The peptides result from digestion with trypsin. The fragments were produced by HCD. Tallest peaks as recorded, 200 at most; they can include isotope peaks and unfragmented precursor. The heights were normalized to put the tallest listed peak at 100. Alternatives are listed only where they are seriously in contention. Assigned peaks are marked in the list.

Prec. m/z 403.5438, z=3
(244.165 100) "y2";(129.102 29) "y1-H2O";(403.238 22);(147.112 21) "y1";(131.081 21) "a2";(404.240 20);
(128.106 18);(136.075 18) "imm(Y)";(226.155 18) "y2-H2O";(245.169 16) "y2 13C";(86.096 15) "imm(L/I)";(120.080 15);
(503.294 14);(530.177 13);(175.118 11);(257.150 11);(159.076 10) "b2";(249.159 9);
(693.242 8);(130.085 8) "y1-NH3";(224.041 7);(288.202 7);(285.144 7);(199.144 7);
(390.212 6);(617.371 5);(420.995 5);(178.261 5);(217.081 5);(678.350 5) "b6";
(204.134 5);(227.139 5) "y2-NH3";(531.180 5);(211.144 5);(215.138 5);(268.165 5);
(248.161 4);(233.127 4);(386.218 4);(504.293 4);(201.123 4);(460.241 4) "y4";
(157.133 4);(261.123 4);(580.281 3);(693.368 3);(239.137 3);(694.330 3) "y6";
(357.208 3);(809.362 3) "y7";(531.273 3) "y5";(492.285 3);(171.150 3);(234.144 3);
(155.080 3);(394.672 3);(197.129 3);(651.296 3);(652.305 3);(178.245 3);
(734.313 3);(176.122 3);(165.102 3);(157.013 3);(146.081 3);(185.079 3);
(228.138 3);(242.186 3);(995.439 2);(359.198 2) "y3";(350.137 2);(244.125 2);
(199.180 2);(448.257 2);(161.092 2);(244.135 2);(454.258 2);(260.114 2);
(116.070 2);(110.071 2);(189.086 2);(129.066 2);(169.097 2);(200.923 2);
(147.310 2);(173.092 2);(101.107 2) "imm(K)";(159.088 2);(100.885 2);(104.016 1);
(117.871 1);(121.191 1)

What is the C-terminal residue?
Residue: lysine (K).

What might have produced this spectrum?
SAIKDYATDPK
Estimated probability: 99%

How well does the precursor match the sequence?
Referenced to the computed m/z of 403.5434, the error is +0.9 ppm.

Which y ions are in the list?
y1, y2, y3, y4, y5, y6 and y7.